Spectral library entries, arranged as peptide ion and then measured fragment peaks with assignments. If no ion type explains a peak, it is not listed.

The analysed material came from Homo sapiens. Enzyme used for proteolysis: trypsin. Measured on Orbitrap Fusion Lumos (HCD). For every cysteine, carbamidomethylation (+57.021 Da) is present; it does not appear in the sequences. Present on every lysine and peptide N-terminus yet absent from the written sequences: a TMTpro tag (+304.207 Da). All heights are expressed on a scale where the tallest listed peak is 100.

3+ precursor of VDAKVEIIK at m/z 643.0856
1) 305.214		16 intact tag
2) 451.320		89 y1
3) 455.287		25 internal VEII
4) 511.829		74 b4^2
5) 561.363		79 b5^2
6) 564.404		58 y2
7) 625.884		100 b6^2
8) 637.083		7 prec-H2O^3
9) 677.488		39 y3
10) 682.426		72 b7^2
11) 738.969		13 b8^2
12) 806.531		59 y4
13) 905.598		28 y5
14) 1022.647		7 b4
15) 1121.717		14 b5
16) 1250.759		18 b6
17) 1363.845		19 b7
18) 1476.931		7 b8
Certainty: near certain

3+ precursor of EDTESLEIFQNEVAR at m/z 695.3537
1) 120.081		22 immonium F
2) 158.092		3 y1-NH3
3) 173.128		13 internal SL-CO
4) 175.119		29 y1
5) 201.123		7 internal SL
6) 215.139		13 internal LE-CO
7) 226.082		5 internal NE-H2O
8) 229.129		3 y2-NH3
9) 243.134		17 internal LE
10) 244.093		5 internal NE
11) 246.156		16 y2
12) 276.134		8 internal FQ
13) 305.214		6 intact tag
14) 330.166		6 internal ESL
15) 343.162		3 internal NEV
16) 345.224		11 y3
17) 349.684		3 y6-H2O^2
18) 434.257		11 b1
19) 474.267		13 y4
20) 519.219		3 internal FQNE
21) 549.284		25 b2
22) 571.282		4 y5-NH3
23) 588.310		45 y5
24) 632.321		10 b3-H2O
25) 650.332		26 b3
26) 698.359		6 y6-H2O
27) 699.342		12 y6-NH3
28) 716.368		48 y6
29) 751.381		4 a4
30) 779.374		49 b4
31) 838.412		5 a5
32) 846.412		5 y7-NH3
33) 848.396		78 b5-H2O
34) 863.436		100 y7
35) 866.406		77 b5
36) 951.494		5 a6
37) 961.478		10 b6-H2O
38) 976.520		44 y8
39) 979.491		21 b6
40) 1080.533		7 a7
41) 1087.549		6 y9-H2O
42) 1088.544		7 y9-NH3
43) 1090.524		3 b7-H2O
44) 1105.563		37 y9
45) 1108.532		62 b7
46) 1221.616		7 b8
47) 1305.681		5 y11
48) 1306.682		5 y11+i
Certainty: near certain